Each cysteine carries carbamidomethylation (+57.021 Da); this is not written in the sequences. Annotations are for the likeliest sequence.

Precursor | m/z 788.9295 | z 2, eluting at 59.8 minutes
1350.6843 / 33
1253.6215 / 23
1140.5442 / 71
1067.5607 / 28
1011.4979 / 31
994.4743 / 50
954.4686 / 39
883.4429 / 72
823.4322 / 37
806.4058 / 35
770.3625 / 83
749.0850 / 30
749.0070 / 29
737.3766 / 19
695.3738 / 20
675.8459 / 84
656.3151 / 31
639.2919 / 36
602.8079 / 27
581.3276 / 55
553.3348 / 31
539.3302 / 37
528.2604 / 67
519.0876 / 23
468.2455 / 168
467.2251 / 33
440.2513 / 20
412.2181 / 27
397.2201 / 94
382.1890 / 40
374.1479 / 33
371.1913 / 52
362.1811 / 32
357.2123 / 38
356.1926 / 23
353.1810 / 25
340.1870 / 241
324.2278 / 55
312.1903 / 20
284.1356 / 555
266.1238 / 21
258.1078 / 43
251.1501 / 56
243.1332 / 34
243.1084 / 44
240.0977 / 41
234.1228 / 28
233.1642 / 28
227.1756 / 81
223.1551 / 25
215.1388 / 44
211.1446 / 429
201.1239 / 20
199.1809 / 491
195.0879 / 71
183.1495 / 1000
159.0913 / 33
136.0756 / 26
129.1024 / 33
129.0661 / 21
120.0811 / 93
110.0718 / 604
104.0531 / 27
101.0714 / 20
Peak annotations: 284.1356 = y3+ +HGA, 397.2201 = y4+ +L, 528.2604 = y5+ +M, 656.3151 = y6+ +Q, 770.3625 = y7+ +N, 883.4429 = y8+ +L, 1011.4979 = y9+ +Q, 1140.5442 = y10+ +E, 1253.6215 = y11+ +L, 1350.6843 = y12+ +P, 675.8459 = y12++, 227.1756 = b2+ +LI, 324.2278 = b3+ +P, 129.0661 = y2-H2O+, 266.1238 = y3-H2O+, 639.2919 = y6-NH3+, 994.4743 = y9-NH3+, 199.1809 = a2+, 183.1495 = IP-CO internal, 195.0879 = HG internal, 211.1446 = IP internal, 215.1388 = LE-CO internal, 223.1551 = LH-CO internal, 240.0977 = EQ-H2O internal, 243.1084 = NQ internal, 243.1332 = LE internal, 251.1501 = LH internal, 258.1078 = EQ internal, 340.1870 = PLE internal, 353.1810 = LEQ-H2O internal, 356.1926 = QLN internal, 371.1913 = LEQ internal, 374.1479 = NQM internal, 382.1890 = MLH internal, 468.2455 = PLEQ internal, 581.3276 = PLEQL internal, 695.3738 = PLEQLN internal, 101.0714 = Q immonium, 104.0531 = M immonium, 110.0718 = H immonium
Best hit: LIPLEQLNQMLHGA
Match confidence: very strong
Runners-up: nothing close
Modified residues: none
Monoisotopic mass: 1575.8443 Da
Error: +0.1 ppm
Bonds covered: 10 of 13

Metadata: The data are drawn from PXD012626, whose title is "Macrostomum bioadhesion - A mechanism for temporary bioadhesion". Organism of origin: Macrostomum lignano. Experimental condition: strain: DV1. Protein cleavage by trypsin. These are HCD spectra acquired on Q Exactive.